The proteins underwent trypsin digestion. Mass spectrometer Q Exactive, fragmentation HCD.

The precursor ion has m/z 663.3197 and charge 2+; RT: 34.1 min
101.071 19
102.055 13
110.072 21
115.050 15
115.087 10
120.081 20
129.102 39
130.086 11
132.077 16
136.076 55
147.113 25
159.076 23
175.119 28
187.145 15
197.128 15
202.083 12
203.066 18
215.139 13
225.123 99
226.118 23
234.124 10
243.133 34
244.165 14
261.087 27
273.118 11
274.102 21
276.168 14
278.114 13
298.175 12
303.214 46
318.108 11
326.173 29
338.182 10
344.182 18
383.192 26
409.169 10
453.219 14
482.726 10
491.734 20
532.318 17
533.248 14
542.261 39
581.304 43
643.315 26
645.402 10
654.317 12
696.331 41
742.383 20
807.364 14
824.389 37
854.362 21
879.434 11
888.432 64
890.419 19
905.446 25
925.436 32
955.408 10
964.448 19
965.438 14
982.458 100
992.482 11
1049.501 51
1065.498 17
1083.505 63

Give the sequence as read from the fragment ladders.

The precursor ion at m/z 663.3197 carries charge 2+, so its neutral mass is 1324.625 Da.

Reading the y ions from the C-terminus, with water plus a proton (19.018) as the start:
y1 147.113: +128.095 = K
y2 303.214: +156.101 = R
y4 581.304: +278.090 = a mass that would fit D + Y, or F + M, or M + M(+15.99)
y5 696.331: +115.027 = D
y6 824.389: +128.058 = Q
y7 925.436: +101.047 = T
y8 982.458: +57.022 = G
y9 1083.505: +101.047 = T
From: last y ion; to: whole peptide (MH+); difference: 242.13 = a mass that would fit E + L/I, or K + N

b series | from N-terminus | start H+ (1.007):
b2 243.133: +242.126 = a mass that would fit E + L/I, or K + N
b3 344.182: +101.049 = T

These singly charged ions give only part of the sequence: <gap 242.126>TGTQD<gap 278.090>RK.

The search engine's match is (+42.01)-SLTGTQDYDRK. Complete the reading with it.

(+42.01)-SL weighs 242.127, for the gap of 242.126.
YD weighs 278.090, for the gap of 278.090.
Peptide mass: 1324.626 Da (calculated).

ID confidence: near certain
Marked peaks:
* 147.113 = y1 +K
* 303.214 = y2 +R
* 581.304 = y4 +YD
* 696.331 = y5 +D
* 824.389 = y6 +Q
* 925.436 = y7 +T
* 982.458 = y8 +G
* 491.734 = y8++
* 1083.505 = y9 +T
* 542.261 = y9++
* 243.133 = b2 +(+42.01)-SL
* 344.182 = b3 +T
* 129.102 = y1-H2O
* 130.086 = y1-NH3
* 807.364 = y6-NH3
* 964.448 = y8-H2O
* 965.438 = y8-NH3
* 482.726 = y8-H2O++
* 1065.498 = y9-H2O
* 533.248 = y9-H2O++
* 225.123 = b2-H2O
* 326.173 = b3-H2O
* 383.192 = b4-H2O
* 102.055 = a1
* 215.139 = a2
* 654.317 = precursor-H2O++
* 159.076 = internal TG
* 101.071 = immonium Q
* 136.076 = immonium Y